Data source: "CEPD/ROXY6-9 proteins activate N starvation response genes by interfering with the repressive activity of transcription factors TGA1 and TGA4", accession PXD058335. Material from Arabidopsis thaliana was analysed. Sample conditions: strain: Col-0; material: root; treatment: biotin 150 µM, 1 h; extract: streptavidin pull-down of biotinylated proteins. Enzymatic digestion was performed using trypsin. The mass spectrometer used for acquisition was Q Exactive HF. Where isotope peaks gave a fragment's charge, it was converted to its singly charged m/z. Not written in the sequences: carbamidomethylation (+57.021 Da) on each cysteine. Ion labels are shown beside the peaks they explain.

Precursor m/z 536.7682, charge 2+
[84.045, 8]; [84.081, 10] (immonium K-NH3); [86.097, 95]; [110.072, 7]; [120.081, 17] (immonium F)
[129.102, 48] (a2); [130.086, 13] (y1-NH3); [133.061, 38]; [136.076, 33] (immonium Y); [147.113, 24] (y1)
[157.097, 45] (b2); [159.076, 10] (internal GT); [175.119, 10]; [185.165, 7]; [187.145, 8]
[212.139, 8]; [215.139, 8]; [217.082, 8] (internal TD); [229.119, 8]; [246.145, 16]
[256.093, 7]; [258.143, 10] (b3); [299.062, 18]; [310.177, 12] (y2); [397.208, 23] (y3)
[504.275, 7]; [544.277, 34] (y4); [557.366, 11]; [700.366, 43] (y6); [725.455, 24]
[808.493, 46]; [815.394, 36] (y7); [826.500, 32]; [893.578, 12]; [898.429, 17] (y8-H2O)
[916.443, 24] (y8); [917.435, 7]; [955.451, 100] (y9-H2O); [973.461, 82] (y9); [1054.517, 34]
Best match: VGTDGVFSYK (very high, 99%)
PTMs: none
Formula: C49H73N11O16
Monoisotopic mass: 1071.5237 Da
Bond coverage: 8 of 9
Observed mass: 1071.522 Da